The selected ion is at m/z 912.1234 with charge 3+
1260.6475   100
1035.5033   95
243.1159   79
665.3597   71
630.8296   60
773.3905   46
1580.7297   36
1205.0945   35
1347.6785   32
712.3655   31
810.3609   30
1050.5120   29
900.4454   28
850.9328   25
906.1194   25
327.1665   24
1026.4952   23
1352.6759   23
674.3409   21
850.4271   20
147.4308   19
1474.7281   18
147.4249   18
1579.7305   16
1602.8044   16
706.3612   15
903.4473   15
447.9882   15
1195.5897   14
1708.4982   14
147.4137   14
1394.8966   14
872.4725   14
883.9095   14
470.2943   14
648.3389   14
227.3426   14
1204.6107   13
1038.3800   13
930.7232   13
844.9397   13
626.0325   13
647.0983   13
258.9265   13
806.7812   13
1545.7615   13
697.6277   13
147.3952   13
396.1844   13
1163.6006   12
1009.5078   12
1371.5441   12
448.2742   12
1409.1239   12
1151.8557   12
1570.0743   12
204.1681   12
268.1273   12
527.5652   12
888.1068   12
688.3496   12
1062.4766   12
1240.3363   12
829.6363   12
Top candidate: APSAPQLPESGPGPTSPLC[+57.0215]ALEELTSK - 90%
Mods: carbamidomethylation on C19
Precursor neutral mass: 2733.348 Da
Order taken from the database: A1-A4, P5-L7, P8-G11, P14-T15, C19-L21, L24-K27
Peak assignments: {"327.1665": "b4", "448.2742": "y4", "630.8296": "y11²⁺", "648.3389": "b7-NH3", "665.3597": "b7", "674.3409": "y12²⁺", "688.3496": "y6-H2O", "706.3612": "y6", "773.3905": "y14²⁺", "850.4271": "y16²⁺", "850.9328": "y16²⁺+i", "872.4725": "y8-H2O", "906.1194": "prec-H2O³⁺", "1026.4952": "y20-H2O²⁺", "1035.5033": "b11", "1050.5120": "y9", "1163.6006": "y10", "1195.5897": "y23-H2O²⁺", "1204.6107": "y23²⁺", "1260.6475": "y11", "1347.6785": "y12", "1474.7281": "b16", "1545.7615": "y14", "1602.8044": "y15"}

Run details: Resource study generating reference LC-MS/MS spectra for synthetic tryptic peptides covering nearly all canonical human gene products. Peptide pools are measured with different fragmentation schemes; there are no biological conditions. Conditions of this sample: run type: standard. Fragmentation technique: HCD. Origin: chemical peptide synthesis.